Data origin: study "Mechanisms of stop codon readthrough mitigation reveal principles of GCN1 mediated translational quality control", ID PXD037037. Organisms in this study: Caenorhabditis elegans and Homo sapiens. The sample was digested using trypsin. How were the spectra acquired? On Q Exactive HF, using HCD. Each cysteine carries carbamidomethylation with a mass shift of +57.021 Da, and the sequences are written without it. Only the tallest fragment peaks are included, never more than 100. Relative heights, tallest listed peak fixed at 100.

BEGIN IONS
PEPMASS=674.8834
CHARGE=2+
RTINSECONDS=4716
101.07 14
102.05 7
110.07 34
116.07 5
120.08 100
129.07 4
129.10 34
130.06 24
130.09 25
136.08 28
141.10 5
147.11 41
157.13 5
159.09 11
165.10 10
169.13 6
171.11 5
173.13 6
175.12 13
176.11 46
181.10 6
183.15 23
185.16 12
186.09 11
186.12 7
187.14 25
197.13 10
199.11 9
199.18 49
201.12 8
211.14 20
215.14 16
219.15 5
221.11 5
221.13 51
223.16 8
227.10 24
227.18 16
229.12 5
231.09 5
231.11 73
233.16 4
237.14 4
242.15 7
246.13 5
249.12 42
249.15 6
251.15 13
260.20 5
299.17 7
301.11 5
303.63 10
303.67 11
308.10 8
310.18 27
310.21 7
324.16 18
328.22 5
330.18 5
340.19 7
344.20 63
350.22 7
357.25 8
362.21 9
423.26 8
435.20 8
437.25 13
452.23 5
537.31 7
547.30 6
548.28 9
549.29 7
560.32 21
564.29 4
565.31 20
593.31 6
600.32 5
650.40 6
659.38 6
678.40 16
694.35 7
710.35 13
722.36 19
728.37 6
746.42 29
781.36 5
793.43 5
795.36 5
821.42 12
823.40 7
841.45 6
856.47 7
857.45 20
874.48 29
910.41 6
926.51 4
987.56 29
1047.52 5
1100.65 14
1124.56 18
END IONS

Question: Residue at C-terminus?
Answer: K, lysine.

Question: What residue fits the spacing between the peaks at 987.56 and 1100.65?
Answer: The interval measures 113.09 and matches leucine or isoleucine (L/I), residue mass 113.08.

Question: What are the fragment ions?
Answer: 147.11 is y(1) | 310.18 is y(2) | 423.26 is y(3) | 560.32 is y(4) | 659.38 is y(5) | 746.42 is y(6) | 874.48 is y(7) | 987.56 is y(8) | 1100.65 is y(9) | 249.12 is b(2) | 362.21 is b(3) | 926.51 is b(8) | 129.10 is y(1)-H2O | 130.09 is y(1)-NH3 | 856.47 is y(7)-H2O | 857.45 is y(7)-NH3 | 231.11 is b(2)-H2O | 344.20 is b(3)-H2O | 593.31 is b(10)-NH3²⁺ | 221.13 is a(2) | 187.14 is internal-TL-CO | 197.13 is internal-TL-H2O | 199.18 is internal-LL-CO | 215.14 is internal-TL | 223.16 is internal-HI-CO | 227.18 is internal-LL | 237.14 is internal-VH | 242.15 is internal-LQ | 251.15 is internal-HI | 310.21 is internal-TLL-H2O | 324.16 is internal-SVH | 328.22 is internal-TLL | 350.22 is internal-VHI | 437.25 is internal-SVHI | 452.23 is internal-QSVH | 101.07 is imm. Q | 110.07 is imm. H | 120.08 is imm. F | 136.08 is imm. Y

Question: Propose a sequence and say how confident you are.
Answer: FTLLQSVHIYK
Confidence: 99%
Other contenders: -